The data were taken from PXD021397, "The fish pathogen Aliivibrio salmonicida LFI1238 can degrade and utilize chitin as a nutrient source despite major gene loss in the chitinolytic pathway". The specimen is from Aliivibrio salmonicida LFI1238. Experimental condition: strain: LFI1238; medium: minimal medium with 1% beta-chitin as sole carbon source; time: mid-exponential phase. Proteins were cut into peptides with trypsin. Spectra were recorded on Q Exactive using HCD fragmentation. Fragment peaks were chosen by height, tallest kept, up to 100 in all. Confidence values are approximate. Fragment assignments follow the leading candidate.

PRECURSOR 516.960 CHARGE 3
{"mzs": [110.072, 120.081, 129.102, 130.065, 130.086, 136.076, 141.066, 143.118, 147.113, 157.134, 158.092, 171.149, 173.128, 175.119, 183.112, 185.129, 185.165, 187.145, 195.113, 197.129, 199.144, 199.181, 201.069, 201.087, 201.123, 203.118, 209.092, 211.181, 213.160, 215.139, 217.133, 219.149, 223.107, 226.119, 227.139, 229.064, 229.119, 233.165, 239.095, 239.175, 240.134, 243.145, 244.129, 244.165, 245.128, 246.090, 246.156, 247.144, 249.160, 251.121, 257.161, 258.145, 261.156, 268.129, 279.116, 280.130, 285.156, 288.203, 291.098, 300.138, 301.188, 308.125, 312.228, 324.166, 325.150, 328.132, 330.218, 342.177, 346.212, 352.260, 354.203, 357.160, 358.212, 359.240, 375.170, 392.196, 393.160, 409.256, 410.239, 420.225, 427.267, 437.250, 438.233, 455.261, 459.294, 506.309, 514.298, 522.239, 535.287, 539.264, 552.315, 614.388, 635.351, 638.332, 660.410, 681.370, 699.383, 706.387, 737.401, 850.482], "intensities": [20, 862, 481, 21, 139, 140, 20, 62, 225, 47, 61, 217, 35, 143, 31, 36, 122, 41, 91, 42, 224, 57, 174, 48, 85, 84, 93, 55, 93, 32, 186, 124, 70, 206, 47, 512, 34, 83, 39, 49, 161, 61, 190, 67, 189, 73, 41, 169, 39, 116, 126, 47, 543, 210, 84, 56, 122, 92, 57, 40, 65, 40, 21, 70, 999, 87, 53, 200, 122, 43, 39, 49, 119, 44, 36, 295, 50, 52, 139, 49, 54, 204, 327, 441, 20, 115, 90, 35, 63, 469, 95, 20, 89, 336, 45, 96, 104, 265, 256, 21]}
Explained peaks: F immonium 120.081; y1-H2O 129.102; y1-NH3 130.086; y1 147.113; a1 158.092; int VV-CO 171.149; int IV-CO 185.165; int VV 199.144; int IV 213.160; int PF-CO 217.133; int VF-CO 219.149; y2-H2O 243.145; y2-NH3 244.129; int PF 245.128; int MN 246.090; int VF 247.144; int FM-CO 251.121; a2 257.161; y2 261.156; b2-NH3 268.129; int FM 279.116; b2 285.156; int IVV 312.228; b3-H2O 324.166; b3-NH3 325.150; b3 342.177; int VVF 346.212; int IPF 358.212; y3-NH3 375.170; y3 392.196; int FMN 393.160; a4 427.267; b4-H2O 437.250; b4-NH3 438.233; b4 455.261; int FIVV 459.294; y4-NH3 522.239; b5-NH3 535.287; y4 539.264; b5 552.315; y5 638.332; b6-H2O 681.370; b6 699.383; y6 737.401; y7 850.482
Call: [+57.0215]-QVGIPFIVVFMNK
Posterior probability: 65%